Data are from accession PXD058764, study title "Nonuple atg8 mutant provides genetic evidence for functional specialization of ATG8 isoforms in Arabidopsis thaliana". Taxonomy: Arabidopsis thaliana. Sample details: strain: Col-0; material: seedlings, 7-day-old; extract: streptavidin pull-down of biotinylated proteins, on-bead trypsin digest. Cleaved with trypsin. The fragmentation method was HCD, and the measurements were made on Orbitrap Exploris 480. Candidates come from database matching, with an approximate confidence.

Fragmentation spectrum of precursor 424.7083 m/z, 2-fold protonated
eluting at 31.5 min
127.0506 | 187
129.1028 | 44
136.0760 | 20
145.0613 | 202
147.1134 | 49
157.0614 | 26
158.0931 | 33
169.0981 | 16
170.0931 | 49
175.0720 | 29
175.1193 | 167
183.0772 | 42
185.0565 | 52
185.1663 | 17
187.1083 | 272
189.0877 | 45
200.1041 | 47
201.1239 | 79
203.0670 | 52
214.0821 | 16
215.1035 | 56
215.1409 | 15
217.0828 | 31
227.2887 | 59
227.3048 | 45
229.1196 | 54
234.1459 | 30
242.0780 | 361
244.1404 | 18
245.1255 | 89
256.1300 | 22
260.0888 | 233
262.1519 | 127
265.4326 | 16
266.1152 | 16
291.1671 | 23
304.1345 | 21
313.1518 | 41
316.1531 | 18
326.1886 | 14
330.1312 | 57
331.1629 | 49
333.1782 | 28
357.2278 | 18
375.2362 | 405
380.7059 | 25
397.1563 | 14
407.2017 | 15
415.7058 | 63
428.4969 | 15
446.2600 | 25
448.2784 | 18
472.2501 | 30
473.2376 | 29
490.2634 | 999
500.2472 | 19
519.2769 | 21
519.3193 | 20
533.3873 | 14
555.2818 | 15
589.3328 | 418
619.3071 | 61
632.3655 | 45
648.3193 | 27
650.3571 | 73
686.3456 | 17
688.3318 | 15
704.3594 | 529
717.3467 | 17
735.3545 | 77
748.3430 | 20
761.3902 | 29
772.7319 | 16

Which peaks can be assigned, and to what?
  175.1193 y1+
  262.1519 y2+
  375.2362 y3+
  490.2634 y4+
  589.3328 y5+
  704.3594 y6+
  145.0613 b2+
  260.0888 b3+
  158.0931 y1-NH3+
  244.1404 y2-H2O+
  245.1255 y2-NH3+
  357.2278 y3-H2O+
  472.2501 y4-H2O+
  473.2376 y4-NH3+
  686.3456 y6-H2O+
  127.0506 b2-H2O+
  242.0780 b3-H2O+
  415.7058 p-H2O++
  175.0720 internal-SD-CO
  185.0565 internal-SD-H2O
  187.1083 internal-DV-CO
  201.1239 internal-IS
  203.0670 internal-SD
  215.1035 internal-DV
  229.1196 internal-DI
  316.1531 internal-DIS
  330.1312 internal-DVD

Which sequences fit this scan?
- GSDVDISR 99%

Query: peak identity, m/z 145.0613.
Ion b2+ is the peak at m/z 145.0613: the first 2 residues (GS), charge 1+.

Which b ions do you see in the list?
b2 and b3.

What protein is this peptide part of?
Sugar transporter ERD6 (ERD6, O04036), residues 255 to 262; it is shared, with other genes numbering 2.

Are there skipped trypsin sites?
None.